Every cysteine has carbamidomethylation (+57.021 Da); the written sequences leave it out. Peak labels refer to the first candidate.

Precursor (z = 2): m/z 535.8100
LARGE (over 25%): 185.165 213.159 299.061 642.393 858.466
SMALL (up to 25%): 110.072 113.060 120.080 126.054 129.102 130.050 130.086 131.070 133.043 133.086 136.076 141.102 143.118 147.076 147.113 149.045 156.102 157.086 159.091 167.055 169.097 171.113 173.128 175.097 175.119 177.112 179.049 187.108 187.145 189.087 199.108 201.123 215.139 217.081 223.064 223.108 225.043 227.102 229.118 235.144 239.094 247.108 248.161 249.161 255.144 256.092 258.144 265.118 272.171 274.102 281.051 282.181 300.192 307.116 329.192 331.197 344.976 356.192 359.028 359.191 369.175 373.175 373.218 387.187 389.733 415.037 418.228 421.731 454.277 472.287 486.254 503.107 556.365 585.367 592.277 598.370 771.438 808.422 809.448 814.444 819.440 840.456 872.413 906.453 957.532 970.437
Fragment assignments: y1 +R at 175.119; y2 +P at 272.171; y3 +T at 373.218; y4 +V at 472.287; y5 +I at 585.367; y6 +G at 642.393; y7 +E at 771.438; y8 +S at 858.466; y9 +V at 957.532; b2 +LV at 213.159; b3 +S at 300.192; b5 +EG at 486.254; y2-NH3 at 255.144; y3-NH3 at 356.192; y4-H2O at 454.277; y8-H2O at 840.456; b3-H2O at 282.181; a2 at 185.165; internal-GI-CO at 143.118; internal-VS-H2O at 169.097; internal-GI at 171.113; internal-VT-CO at 173.128; internal-VS at 187.108; internal-SE-CO at 189.087; internal-TP at 199.108; internal-VT at 201.123; internal-SE at 217.081; internal-SEG-H2O at 256.092; internal-SEG at 274.102; internal-SEGI at 387.187
Candidate: LVSEGIVTPR, probable, 90%
Mods: none | Chemical formula: C47H83N13O15 | Monoisotopic mass: 1069.6132 Da | Precursor mass error: -7.2 ppm | Bond coverage: 9 of 9 | Source protein: Low-density lipoprotein receptor-related protein 2 (LRP2, P98164) | Precursor neutral mass: 1069.605 Da

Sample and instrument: The sample was obtained from Homo sapiens. Sample details: material: urine; clinical group: healthy; extract: protein fraction (ultrafiltration retentate, digested); fraction: fraction 3-5; method: LC-MS/MS, Q Exactive. Fragmentation = HCD.